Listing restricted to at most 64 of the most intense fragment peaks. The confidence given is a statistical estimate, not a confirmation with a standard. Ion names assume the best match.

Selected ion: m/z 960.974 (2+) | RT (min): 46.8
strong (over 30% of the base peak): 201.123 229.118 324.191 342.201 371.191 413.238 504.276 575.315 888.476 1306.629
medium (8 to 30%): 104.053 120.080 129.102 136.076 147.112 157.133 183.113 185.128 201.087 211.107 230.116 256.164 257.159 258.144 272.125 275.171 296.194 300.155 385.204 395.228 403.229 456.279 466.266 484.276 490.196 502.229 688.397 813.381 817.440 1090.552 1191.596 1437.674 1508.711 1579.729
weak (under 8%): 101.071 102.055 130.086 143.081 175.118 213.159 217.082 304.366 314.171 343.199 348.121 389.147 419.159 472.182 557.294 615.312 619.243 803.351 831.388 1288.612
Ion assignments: imm Q (101.071), a1 (102.055), imm M (104.053), y1-H2O (129.102), y1-NH3 (130.086), internal AA (143.081), y1 (147.112), internal IA-CO (157.133), internal IA (185.128), internal AE (201.087), a2 (201.123), b2-H2O (211.107), internal VI (213.159), internal DT (217.082), b2 (229.118), internal IAA (256.164), y2-H2O (257.159), y2-NH3 (258.144), internal AAE (272.125), y2 (275.171), internal AEL (314.171), b3-H2O (324.191), b3 (342.201), internal MDT (348.121), internal AAEL (385.204), internal AAMD (389.147), b4-H2O (395.228), y3 (403.229), b4 (413.238), internal AMDT (419.159), a5 (456.279), b5-H2O (466.266), b5 (484.276), y4 (504.276), y5 (575.315), b6 (615.312), y6 (688.397), b8-H2O (813.381), y7 (817.440), b8 (831.388), y8 (888.476), y10 (1090.552), y11 (1191.596), y12-H2O (1288.612), y12 (1306.629), y13 (1437.674), y14 (1508.711), y15 (1579.729)
Rank 1: EVIAAMDTMAAELATQQK - confident
Mods: none | Calculated mass: 1919.9332 Da | Matched intensity: 84% | Cleavages seen: 15 of 17 | Precursor neutral mass: 1919.933 Da

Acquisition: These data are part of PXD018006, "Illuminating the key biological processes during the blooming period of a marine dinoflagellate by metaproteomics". organism=Prorocentrum donghaiense. Experimental condition: material: cells (field phytoplankton); setting: coastal sea, dinoflagellate bloom area; extract: tryptic peptides, high-pH reversed-phase fraction. Protease: trypsin. The peptide ions were fragmented by HCD; the mass spectrometer was Q Exactive HF.